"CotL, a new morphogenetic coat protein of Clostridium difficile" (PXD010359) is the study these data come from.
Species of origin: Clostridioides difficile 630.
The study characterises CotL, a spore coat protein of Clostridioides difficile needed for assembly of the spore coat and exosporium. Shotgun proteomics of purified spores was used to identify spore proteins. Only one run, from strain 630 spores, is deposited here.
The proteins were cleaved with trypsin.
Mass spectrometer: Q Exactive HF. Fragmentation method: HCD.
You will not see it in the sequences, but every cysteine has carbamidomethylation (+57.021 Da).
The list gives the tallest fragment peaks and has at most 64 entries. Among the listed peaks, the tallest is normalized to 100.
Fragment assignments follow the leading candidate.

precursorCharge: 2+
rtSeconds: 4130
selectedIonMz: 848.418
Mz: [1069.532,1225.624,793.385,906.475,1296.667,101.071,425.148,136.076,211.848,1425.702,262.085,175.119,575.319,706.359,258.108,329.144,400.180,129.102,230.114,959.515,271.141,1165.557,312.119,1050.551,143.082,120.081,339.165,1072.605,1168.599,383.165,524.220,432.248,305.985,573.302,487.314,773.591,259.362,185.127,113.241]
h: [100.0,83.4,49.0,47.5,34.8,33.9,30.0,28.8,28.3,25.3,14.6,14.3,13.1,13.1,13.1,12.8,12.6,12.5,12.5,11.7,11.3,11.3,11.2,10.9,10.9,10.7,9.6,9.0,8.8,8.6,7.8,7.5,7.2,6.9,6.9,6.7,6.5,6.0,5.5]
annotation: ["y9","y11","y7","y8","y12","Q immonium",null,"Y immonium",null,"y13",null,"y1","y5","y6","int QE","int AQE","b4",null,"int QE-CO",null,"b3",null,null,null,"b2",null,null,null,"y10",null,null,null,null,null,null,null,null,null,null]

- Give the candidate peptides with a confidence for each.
  AAQEAGVYLSMGITER, 99%

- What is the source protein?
  Nitrilase (Carbon-nitrogen hydrolase) (CD630_28420, Q183S8), residues 96 to 111.

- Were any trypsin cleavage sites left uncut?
  The peptide contains none.

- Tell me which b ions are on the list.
  b2, b3 and b4.

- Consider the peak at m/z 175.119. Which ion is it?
  That peak, m/z 175.119, is y1: the last residue (R), charge 1+.